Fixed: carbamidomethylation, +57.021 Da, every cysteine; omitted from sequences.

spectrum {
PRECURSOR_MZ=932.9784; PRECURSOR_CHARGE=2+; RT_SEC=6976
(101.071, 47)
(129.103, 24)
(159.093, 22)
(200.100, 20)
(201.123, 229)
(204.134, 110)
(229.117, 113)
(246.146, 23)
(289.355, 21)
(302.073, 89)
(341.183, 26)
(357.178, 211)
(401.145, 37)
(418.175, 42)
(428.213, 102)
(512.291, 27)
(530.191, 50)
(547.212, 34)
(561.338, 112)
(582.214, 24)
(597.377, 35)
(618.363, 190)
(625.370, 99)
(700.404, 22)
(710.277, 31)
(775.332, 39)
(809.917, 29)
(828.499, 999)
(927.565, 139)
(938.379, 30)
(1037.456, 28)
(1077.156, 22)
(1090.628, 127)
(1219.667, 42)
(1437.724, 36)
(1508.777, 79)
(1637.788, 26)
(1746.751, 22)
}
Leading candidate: DIQAW(diox)EYVPLGPFLGK
Chance of being right: 90%
Also possible: nothing close
Modified residues: dioxidation on W5
Precursor error: +0.8 ppm
Explained intensity: 86%
Backbone bonds with an ion: 10 of 15
Observed mass: 1863.942 Da
Residues whose order the peaks leave open: D1-I2, P9-L10, P12-L14, G15-K16
Ions assigned: imm. Q = 101.071, y1-H2O = 129.103, imm. W = 159.093, int(QA) = 200.100, a2 = 201.123, y2 = 204.134, b2 = 229.117, b3 = 357.178, b4 = 428.213, int(QAW(diox)E) = 547.212, y5 = 561.338, int(AW(diox)EY) = 582.214, y6 = 618.363, int(PLGPFL) = 625.370, b6 = 775.332, y14-H2O^2 = 809.917, y8 = 828.499, y9 = 927.565, b7 = 938.379, b8 = 1037.456, y10 = 1090.628, y11 = 1219.667, y12 = 1437.724, y13 = 1508.777

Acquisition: The sample is from Arabidopsis thaliana. Sample details: strain: Columbia-0; genotype: wild type. Protease used: trypsin. Mass spectrometer: Q Exactive HF. Fragmentation method: HCD.